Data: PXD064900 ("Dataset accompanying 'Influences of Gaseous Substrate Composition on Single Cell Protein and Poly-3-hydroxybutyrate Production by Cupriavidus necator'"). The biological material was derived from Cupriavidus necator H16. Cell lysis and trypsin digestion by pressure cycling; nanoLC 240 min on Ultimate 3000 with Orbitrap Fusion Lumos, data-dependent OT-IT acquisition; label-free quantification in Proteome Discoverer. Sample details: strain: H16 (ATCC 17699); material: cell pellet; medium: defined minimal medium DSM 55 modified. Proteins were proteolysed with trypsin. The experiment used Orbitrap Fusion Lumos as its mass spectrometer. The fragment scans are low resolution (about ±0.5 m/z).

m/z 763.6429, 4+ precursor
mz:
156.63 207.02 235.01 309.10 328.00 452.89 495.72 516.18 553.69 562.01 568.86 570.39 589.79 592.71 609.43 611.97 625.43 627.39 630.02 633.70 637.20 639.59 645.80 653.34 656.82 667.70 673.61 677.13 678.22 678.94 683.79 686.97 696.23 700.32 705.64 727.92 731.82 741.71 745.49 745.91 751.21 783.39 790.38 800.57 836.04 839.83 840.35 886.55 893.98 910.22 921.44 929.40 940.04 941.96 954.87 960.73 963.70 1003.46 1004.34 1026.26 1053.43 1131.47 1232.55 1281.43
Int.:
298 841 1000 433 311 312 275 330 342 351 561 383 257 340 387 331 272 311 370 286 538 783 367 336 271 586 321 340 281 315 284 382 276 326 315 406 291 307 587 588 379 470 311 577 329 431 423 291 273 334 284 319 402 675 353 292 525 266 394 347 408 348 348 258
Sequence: YAGQAVKVEGQELLVM[Oxidation]REEDIM[Oxidation]AVVNK
Match confidence: 99%
Other contenders: none
Modified residues: oxidation on M16 and oxidation on M22; Formula: C131H219N35O44S2; Calculated mass: 3050.5417 Da; Bonds covered: 12 of 26; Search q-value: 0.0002; Organism: Cupriavidus necator; Precursor neutral mass: 3050.542 Da
Ions assigned: 677.13 [y6+]; 790.38 [y7+]; 783.39 [y13++]; 839.83 [y14++]; 960.73 [y16++]; 683.79 [y17+++]; 1053.43 [y18++]; 745.91 [y19+++]; 1281.43 [y22++]; 940.04 [y25+++]; 963.70 [y26+++]; 235.01 [b2+]; 1003.46 [b10+]; 673.61 [b18+++]; 207.02 [a2+]; 1131.47 [b20++ or b11+]